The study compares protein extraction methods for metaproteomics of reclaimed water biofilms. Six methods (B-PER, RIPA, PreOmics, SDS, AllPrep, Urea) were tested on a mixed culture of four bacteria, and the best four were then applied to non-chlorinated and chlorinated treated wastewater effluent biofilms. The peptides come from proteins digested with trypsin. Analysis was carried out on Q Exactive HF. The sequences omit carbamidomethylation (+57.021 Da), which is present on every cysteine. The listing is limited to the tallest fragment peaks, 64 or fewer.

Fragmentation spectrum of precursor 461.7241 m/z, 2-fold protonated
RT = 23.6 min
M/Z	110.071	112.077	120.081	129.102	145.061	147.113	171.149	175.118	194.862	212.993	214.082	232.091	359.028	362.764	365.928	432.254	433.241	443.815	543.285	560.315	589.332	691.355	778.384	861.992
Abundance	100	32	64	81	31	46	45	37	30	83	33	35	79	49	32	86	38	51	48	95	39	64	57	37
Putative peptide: SGSMQSGLR
Conf.: 99%
Formula: C35H63N13O14S | Backbone bonds with an ion: 5 of 8 | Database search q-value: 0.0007 | Source protein: Non-specific ribonucleoside hydrolase RihC (rihC, Q8XA41) | Location: 223-231 | Measured neutral mass: 921.434 Da | Stretches of unproven order: S1-G2, S6-L8
Fragment matches: 145.061: b2, 175.118: y1, 214.082: b3-H2O, 232.091: b3, 432.254: y4, 543.285: y5-NH3, 560.315: y5, 691.355: y6, 778.384: y7